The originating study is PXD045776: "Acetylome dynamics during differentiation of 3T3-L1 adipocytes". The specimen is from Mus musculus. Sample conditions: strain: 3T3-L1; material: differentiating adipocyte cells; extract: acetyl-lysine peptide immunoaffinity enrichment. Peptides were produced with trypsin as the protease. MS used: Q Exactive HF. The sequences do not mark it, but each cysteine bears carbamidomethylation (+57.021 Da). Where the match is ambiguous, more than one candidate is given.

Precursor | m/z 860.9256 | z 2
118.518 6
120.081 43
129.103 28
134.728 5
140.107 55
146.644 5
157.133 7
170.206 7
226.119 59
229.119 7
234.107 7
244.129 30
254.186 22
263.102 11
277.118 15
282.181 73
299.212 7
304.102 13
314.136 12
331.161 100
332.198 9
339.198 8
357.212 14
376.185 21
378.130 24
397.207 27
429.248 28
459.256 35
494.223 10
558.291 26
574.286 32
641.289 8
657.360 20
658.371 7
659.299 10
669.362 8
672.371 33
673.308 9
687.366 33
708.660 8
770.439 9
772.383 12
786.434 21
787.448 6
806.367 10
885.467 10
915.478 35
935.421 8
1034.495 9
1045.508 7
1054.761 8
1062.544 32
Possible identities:
1. FDDPK[Propionyl]FEVIDKPQS	high, 90%
Mods: propionylation on K5 | Precursor mass error: +0.6 ppm | Share of listed intensity explained: 80% | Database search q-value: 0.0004 | Taxon: Mus musculus | Neutral mass: 1719.837 Da
Peak identities:
immonium F	120.081
int. PQ	226.119
int. EV	229.119
y2+	234.107
int. DK	244.129
int. PK[Propionyl]-CO	254.186
b2+	263.102
int. FE	277.118
int. PK[Propionyl]	282.181
y3-NH3+	314.136
y3+	331.161
int. K[Propionyl]F	332.198
int. IDK	357.212
int. FEV	376.185
b3+	378.130
int. DPK[Propionyl]	397.207
int. PK[Propionyl]F	429.248
y4+	459.256
int. PK[Propionyl]FE	558.291
y5+	574.286
b5-H2O+	641.289
int. PK[Propionyl]FEV	657.360
b5+	659.299
y6-H2O+	669.362
y11++	672.371
y6+	687.366
int. PK[Propionyl]FEVI	770.439
y7+	786.434
b6+	806.367
y8+	915.478
b7+	935.421
b8+	1034.495
y9-NH3+	1045.508
y9+	1062.544